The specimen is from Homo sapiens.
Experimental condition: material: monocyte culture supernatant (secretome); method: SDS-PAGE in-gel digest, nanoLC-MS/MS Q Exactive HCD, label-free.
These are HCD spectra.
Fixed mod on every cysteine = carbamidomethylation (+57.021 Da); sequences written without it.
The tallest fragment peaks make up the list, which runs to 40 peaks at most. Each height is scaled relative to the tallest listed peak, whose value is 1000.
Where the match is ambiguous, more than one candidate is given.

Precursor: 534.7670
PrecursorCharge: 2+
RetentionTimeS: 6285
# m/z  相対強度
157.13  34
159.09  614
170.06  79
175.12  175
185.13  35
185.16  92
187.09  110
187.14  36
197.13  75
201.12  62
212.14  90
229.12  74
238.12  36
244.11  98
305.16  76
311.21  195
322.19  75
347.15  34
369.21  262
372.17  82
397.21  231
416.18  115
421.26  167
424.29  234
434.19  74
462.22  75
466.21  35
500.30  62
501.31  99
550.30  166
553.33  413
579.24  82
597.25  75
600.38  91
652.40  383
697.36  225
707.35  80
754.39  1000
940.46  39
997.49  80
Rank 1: AGWGFEVFR - 0.99
Modified residues: none; Mass error: +0.5 ppm; Explained intensity: 50%; Organism: Homo sapiens; Observed mass: 1067.519 Da
Matched peaks: 754.39: y6, 159.09: imm(W), 697.36: y5, 175.12: y1, 421.26: y3, 550.30: y4, 244.11: internal GW, 372.17: b4, 997.49: y8, 305.16: y2-NH3, 322.19: y2, 462.22: y7-NH3++, 229.12: internal EV, 201.12: internal EV-CO, 940.46: y7